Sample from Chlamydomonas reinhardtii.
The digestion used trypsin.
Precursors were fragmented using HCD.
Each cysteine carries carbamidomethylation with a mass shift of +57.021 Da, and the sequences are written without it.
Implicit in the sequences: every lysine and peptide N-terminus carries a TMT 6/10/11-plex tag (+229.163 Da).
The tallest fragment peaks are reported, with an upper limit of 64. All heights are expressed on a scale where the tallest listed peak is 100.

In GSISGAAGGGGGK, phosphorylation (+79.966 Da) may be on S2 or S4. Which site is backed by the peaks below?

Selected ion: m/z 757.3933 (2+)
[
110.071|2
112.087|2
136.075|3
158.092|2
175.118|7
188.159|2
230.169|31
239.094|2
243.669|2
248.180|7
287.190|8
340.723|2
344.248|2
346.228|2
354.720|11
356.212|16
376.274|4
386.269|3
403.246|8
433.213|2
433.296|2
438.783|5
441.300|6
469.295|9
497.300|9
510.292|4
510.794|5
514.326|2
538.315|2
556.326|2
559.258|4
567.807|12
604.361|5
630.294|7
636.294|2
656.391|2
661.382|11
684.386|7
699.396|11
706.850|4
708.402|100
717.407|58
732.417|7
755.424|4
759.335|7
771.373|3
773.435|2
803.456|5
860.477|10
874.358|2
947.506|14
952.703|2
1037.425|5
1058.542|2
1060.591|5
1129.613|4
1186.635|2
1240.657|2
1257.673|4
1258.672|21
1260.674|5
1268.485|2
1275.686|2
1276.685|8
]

The site that agrees with y10 at 947.506 and y11 at 1060.591 is S2 and not S4. S2 is the modified position, so the peptide reads GS[Phospho]ISGAAGGGGGK.

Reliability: firm, 99%
Ion assignments:
708.40 → p-H3PO4++
230.17 → intact tag
356.21 → b2-H3PO4
947.51 → y10
661.38 → y6
860.48 → y9
469.30 → b3-H3PO4
287.19 → b1
684.39 → b6-H3PO4
732.42 → y7
1060.59 → y11
604.36 → y5
803.46 → y8
755.42 → b7-H3PO4
376.27 → y1
1129.61 → y12-H3PO4
636.29 → b4-H2O
556.33 → b4-H3PO4
433.30 → y2